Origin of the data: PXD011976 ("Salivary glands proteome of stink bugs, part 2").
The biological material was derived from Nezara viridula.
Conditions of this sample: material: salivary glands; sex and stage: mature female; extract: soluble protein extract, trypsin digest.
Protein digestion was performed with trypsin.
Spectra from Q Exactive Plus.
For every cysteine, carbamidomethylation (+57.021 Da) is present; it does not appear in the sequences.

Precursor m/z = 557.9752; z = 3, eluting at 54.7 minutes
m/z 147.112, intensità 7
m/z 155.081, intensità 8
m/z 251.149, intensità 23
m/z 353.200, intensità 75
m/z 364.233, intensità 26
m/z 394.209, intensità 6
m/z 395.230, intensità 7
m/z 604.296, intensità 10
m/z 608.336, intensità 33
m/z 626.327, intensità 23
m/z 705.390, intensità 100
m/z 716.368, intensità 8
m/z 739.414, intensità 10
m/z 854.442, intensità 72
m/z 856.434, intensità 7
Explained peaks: 147.112 [y1+] | 155.081 [internal-PG] | 251.149 [b2+] | 353.200 [y7++] | 364.233 [b3+] | 395.230 [y3+] | 608.336 [y6+] | 626.327 [b5+] | 705.390 [y7+] | 739.414 [b6+] | 854.442 [b7+]
Putative peptide: IHLFDIDIPGGVTFK, probability 0.99
Elemental formula: C80H122N18O21
Theoretical neutral mass: 1670.9032 Da
Explained intensity: 92%
Bond coverage: 9 of 14
Residues the ladder does not order: I1-H2, F4-D5, G10-V12, T13-F14